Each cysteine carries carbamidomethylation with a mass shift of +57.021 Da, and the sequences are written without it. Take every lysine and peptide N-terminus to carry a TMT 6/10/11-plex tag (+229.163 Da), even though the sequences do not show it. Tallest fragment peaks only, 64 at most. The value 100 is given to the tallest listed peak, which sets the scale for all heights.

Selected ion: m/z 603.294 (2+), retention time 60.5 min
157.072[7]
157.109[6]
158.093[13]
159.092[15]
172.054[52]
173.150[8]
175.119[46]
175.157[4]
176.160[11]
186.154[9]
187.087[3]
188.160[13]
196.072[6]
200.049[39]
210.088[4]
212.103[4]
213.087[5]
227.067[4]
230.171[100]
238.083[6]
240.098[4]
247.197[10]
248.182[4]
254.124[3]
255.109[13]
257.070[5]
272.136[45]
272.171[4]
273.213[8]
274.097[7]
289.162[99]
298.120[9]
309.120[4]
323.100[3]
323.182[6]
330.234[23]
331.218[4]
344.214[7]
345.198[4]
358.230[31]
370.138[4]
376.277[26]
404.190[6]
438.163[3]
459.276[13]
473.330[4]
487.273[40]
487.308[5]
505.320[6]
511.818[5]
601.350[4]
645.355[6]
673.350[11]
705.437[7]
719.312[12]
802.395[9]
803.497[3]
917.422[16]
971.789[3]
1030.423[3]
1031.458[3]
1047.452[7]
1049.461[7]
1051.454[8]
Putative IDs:
1) QEWEN(+0.98)NR (confidence 99%)
Mods: deamidation on N5; Chemical formula: C48[13C]4H77N14[15N]O18; Cleavages seen: 6 of 6; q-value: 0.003; Neutral mass: 1204.573 Da; Order not fixed by the main ion series: none
Matched peaks: 157.109: y1-H2O; 158.093: y1-NH3; 159.092: imm W; 175.119: y1; 230.171: intact tag; 272.136: y2-NH3; 289.162: y2; 330.234: a1; 358.230: b1; 404.190: y3; 459.276: a2; 487.273: b2; 645.355: a3; 673.350: b3; 719.312: y5; 802.395: b4; 917.422: b5; 1031.458: b6

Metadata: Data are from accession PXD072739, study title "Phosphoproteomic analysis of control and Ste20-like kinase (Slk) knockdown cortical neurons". Species of origin: Mus musculus. The sample: material: cultured cortical neurons; time: 14-15 days in vitro; medium: Basal Medium Eagle with B-27, FBS, glucose, L-glutamine; extract: phosphopeptide enrichment; mixed conditions: control vector (channels 126-128C) and Slk knockdown shRNA (channels 129N-131). The peptides result from digestion with trypsin. Data were collected with HCD fragmentation on Q Exactive.